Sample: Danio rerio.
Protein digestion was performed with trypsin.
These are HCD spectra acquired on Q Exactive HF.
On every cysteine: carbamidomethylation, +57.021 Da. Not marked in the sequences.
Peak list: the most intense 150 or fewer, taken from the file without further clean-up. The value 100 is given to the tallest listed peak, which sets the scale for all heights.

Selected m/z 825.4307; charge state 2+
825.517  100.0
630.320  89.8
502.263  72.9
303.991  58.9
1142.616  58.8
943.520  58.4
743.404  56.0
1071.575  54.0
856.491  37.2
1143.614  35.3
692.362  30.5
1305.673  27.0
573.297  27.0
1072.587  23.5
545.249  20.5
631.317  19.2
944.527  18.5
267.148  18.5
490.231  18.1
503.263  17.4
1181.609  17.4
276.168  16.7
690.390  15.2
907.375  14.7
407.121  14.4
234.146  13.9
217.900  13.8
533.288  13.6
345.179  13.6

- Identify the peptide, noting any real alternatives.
    ASVSYAQSLLGAPETR (almost certain, 99%)

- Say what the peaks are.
    630.32 y6
  502.26 y4
  1142.62 y11
  943.52 y9
  743.40 y7
  1071.58 y10
  856.49 y8
  1143.61 y11 M+1
  1305.67 y12
  573.30 y5
  1072.59 y10 M+1
  944.53 y9 M+1
  490.23 b5-H2O
  503.26 y4 M+1
  276.17 y2
  345.18 b4